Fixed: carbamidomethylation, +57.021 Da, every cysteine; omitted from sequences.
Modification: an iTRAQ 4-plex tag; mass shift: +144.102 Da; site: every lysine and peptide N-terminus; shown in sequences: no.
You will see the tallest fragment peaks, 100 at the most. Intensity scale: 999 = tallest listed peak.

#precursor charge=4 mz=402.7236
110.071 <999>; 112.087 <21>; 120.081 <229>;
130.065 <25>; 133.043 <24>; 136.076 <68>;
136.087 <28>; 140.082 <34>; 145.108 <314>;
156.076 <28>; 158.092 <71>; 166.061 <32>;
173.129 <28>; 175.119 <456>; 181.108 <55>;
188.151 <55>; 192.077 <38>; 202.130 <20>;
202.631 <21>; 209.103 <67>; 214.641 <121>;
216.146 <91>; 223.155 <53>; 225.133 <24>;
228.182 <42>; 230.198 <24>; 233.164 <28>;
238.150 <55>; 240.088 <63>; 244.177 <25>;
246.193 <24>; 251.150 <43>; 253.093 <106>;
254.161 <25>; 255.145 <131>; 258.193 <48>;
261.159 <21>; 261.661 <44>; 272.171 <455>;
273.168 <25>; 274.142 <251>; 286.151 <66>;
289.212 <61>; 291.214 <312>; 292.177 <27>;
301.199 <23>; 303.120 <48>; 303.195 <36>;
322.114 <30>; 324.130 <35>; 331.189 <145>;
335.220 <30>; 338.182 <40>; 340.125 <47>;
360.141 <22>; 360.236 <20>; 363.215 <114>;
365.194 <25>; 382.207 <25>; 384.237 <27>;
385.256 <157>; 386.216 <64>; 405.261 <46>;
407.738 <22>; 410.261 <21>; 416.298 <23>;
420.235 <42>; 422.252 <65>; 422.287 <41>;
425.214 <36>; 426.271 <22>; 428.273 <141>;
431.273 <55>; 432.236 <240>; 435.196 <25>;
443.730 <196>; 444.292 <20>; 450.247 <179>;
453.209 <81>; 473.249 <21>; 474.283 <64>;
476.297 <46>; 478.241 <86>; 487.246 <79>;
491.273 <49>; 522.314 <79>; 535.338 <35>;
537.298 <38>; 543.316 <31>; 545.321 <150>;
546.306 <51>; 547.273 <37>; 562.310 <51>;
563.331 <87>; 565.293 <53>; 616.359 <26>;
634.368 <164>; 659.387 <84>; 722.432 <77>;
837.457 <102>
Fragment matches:
| m/z | ion |
|---|---|
| 175.119 | y(1) +R |
| 272.171 | y(2) +P |
| 385.256 | y(3) +I |
| 522.314 | y(4) +H |
| 261.661 | y(4)^2 |
| 722.432 | y(6) +SL |
| 837.457 | y(7) +D |
| 216.146 | b(1) +A |
| 363.215 | b(2) +F |
| 450.247 | b(3) +S |
| 563.331 | b(4) +I |
| 634.368 | b(5) +A |
| 386.216 | b(6)^2 +H |
| 443.730 | b(7)^2 +D |
| 487.246 | b(8)^2 +S |
| 158.092 | y(1)-NH3 |
| 254.161 | y(2)-H2O |
| 255.145 | y(2)-NH3 |
| 432.236 | b(3)-H2O |
| 545.321 | b(4)-H2O |
| 616.359 | b(5)-H2O |
| 478.241 | b(8)-H2O^2 |
| 188.151 | a(1) |
| 335.220 | a(2) |
| 422.252 | a(3) |
| 535.338 | a(4) |
| 181.108 | AH-CO internal |
| 209.103 | AH internal |
| 223.155 | LH-CO internal |
| 251.150 | LH internal |
| 253.093 | HD internal |
| 322.114 | HDS-H2O internal |
| 324.130 | AHD internal |
| 338.182 | SLH internal |
| 340.125 | HDS internal |
| 453.209 | HDSL internal |
| 110.071 | Imm-H |
| 112.087 | Imm-R-NH3 |
| 120.081 | Imm-F |
| 145.108 | cleaved tag |
Candidate: AFSIAHDSLHIPR
Probability correct: 99%
Runners-up: n/a
Modifications: only the fixed ones
Elemental formula: C70[13C]3H114N21[15N]O19
Error: -3.0 ppm
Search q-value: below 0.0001
Neutral mass: 1606.865 Da
Order taken from the database: none

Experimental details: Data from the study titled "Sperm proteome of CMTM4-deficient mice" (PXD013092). The analysed material came from Mus musculus. Enzyme used for proteolysis: trypsin. Spectra from Q Exactive.